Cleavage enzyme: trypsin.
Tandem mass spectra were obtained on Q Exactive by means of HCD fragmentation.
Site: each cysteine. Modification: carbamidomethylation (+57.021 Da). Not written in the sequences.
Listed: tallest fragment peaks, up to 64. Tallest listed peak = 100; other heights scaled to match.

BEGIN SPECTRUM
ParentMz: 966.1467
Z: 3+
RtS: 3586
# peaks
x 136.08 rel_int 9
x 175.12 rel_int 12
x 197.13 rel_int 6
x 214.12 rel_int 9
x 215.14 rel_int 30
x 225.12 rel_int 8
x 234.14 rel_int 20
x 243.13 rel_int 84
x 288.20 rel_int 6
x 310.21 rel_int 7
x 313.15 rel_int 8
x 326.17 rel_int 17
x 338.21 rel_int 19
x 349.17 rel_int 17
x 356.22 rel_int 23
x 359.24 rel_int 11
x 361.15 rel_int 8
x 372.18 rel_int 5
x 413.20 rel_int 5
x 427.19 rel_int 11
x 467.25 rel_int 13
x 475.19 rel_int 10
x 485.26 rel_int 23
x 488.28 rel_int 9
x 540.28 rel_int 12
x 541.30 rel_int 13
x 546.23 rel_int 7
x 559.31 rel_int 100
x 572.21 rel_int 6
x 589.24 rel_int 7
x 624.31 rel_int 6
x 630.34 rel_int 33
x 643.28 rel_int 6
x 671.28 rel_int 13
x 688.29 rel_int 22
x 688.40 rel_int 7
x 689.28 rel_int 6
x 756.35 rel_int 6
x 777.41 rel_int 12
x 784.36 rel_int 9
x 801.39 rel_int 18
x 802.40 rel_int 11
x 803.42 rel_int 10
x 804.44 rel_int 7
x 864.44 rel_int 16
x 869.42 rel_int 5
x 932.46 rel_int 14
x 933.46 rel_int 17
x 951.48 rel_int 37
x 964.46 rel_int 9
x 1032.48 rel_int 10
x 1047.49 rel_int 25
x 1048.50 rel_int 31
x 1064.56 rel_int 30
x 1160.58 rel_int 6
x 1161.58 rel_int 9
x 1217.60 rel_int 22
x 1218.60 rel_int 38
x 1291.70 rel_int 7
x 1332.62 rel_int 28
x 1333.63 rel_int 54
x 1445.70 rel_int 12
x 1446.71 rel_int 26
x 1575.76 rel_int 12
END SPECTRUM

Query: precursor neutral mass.
The m/z less the proton mass (1.00728), all multiplied by 3, is 2895.418 Da.

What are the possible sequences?
1) AAAM(+15.99)GGNVIYGANSPSQNLLSSFAPLDSK | 99%

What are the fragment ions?
imm. Y	136.08
b3	214.12
y2	234.14
internal PSQ	313.15
internal PLD	326.17
y3	349.17
b4	361.15
internal PLDS	413.20
internal PSQN	427.19
b6	475.19
internal PSQNL	540.28
y5-H2O	541.30
y5	559.31
b7-NH3	572.21
b7	589.24
b8-CH4SO	624.31
y6	630.34
b8-NH3	671.28
y7	777.41
b9-NH3	784.36
b9	801.39
y8	864.44
y9-H2O	933.46
y9	951.48
b10	964.46
y10	1064.56
y12	1291.70
y26-NH3++	1333.63

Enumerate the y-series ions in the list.
y2, y3, y5, y6, y7, y8, y9, y10 and y12.